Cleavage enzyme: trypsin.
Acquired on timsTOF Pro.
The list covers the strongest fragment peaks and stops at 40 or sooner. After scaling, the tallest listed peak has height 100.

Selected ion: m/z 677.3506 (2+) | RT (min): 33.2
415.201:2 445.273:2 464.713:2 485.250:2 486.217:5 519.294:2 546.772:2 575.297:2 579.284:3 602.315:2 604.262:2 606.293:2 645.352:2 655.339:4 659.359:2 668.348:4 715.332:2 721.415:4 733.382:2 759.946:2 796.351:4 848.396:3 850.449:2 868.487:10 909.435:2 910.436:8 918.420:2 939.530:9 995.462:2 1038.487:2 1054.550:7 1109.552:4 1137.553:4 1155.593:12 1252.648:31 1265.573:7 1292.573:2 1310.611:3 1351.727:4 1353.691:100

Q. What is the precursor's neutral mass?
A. Applying (m/z − 1.00728) × 2 yields 1352.687 Da.

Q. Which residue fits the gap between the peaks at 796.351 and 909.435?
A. The residue matching the gap of 113.084 is leucine or isoleucine (L/I), residue mass 113.084.

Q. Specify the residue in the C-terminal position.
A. Lysine, K.

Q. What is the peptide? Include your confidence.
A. TPTDAFYLGALGK (very strong)

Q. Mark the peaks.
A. y5 (445.273); b5 (486.217); precursor-H2O 2+ (668.348); y7 (721.415); b7 (796.351); y8 (868.487); b8 (909.435); y9 (939.530); y10 (1054.550); y11 (1155.593); y12 (1252.648); precursor (1353.691)